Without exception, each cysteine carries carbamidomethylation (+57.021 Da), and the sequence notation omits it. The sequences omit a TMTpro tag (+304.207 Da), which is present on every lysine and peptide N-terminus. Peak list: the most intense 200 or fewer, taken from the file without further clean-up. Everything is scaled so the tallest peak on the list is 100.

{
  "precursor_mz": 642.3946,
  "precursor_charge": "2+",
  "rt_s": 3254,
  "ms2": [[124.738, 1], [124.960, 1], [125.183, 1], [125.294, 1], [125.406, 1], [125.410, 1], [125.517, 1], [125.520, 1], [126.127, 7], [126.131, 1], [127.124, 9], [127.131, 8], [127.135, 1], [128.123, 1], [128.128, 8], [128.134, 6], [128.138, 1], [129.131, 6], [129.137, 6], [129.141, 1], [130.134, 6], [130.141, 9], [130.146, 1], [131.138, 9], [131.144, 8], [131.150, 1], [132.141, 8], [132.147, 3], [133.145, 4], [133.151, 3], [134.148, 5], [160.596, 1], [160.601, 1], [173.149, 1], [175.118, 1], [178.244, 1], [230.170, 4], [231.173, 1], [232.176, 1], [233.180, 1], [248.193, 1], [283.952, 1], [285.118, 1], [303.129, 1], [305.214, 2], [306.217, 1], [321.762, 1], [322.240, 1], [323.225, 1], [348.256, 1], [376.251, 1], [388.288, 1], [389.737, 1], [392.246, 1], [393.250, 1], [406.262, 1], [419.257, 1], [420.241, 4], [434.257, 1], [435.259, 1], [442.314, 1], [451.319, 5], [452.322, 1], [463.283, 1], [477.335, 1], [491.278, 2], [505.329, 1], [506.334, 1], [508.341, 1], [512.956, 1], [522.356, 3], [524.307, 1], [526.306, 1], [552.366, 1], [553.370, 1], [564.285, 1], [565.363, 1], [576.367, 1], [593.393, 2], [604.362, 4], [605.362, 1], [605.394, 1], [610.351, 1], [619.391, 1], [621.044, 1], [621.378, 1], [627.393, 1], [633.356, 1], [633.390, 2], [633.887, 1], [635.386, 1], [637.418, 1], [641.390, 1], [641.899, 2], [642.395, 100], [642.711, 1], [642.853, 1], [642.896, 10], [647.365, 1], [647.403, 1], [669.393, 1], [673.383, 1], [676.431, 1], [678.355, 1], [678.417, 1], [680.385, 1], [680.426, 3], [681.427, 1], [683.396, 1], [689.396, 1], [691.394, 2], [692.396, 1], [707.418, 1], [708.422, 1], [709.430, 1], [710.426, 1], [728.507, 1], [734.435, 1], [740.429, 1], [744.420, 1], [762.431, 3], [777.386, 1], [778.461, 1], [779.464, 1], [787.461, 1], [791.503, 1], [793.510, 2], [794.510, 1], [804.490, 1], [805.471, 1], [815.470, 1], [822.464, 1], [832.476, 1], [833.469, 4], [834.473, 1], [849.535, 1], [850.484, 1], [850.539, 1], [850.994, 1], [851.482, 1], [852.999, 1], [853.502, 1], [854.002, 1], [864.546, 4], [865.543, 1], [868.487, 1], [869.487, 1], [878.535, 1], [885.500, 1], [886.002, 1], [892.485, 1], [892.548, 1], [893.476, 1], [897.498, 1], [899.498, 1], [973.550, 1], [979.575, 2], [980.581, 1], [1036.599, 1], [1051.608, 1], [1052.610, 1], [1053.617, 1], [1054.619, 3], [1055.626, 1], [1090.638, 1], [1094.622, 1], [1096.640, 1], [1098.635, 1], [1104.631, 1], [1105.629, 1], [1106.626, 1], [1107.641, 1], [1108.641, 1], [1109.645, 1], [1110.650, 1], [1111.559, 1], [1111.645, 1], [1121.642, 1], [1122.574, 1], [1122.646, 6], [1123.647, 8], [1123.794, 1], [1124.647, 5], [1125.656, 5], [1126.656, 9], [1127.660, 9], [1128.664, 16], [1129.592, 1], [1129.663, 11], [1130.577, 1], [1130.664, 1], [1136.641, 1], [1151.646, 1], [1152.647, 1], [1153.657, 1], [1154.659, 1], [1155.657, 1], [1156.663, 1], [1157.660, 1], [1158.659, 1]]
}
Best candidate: DALSAAK (confident)
Elemental formula: C44[13C]14H100N10[15N]4O17 | Monoisotopic mass: 1282.7742 Da | Precursor error: +0.4 ppm | Matched intensity: 68% | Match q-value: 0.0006 | Protein: Integrator complex subunit 15 (INTS15, Q96N11) | Location: 12-18 | Observed mass: 1282.775 Da | Stretches of unproven order: none
Assigned peaks:
126.127  reporter ion
126.131  reporter ion
127.124  reporter ion
127.131  reporter ion
127.135  reporter ion
128.123  reporter ion
128.128  reporter ion
128.134  reporter ion
128.138  reporter ion
129.131  reporter ion
129.137  reporter ion
129.141  reporter ion
130.134  reporter ion
130.141  reporter ion
130.146  reporter ion
131.138  reporter ion
131.144  reporter ion
131.150  reporter ion
132.141  reporter ion
132.147  reporter ion
133.145  reporter ion
133.151  reporter ion
134.148  reporter ion
305.214  tag ion
306.217  tag ion M+1
392.246  a(1)
393.250  a(1) M+1
420.241  b(1)
451.319  y(1)
452.322  y(1) M+1
463.283  a(2)
491.278  b(2)
505.329  y(2)-NH3
506.334  y(2)-NH3 M+1
522.356  y(2)
576.367  a(3)
593.393  y(3)
604.362  b(3)
605.362  b(3) M+1
633.390  precursor-H2O²⁺
633.887  precursor-H2O²⁺ M+1
642.395  precursor²⁺
642.896  precursor²⁺ M+1
673.383  b(4)-H2O
680.426  y(4)
681.427  y(4) M+1
691.394  b(4)
692.396  b(4) M+1
734.435  a(5)
744.420  b(5)-H2O
762.431  b(5)
793.510  y(5)
794.510  y(5) M+1
805.471  a(6)
833.469  b(6)
834.473  b(6) M+1
864.546  y(6)
865.543  y(6) M+1

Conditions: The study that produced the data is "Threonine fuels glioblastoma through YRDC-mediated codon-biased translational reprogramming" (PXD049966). This sample is of Homo sapiens origin. Cell pellets lysed in NP-40 buffer with protease and phosphatase inhibitors; 50 µg protein trypsin-digested, TMTpro labelled, fractionated, and analysed on an Orbitrap Fusion Lumos with MS2 acquisition. Experimental condition: strain: GSC456; material: glioblastoma stem cells; health: glioblastoma; fraction: 04. The digesting enzyme was trypsin. MS/MS on Orbitrap Fusion Lumos, fragmentation by HCD.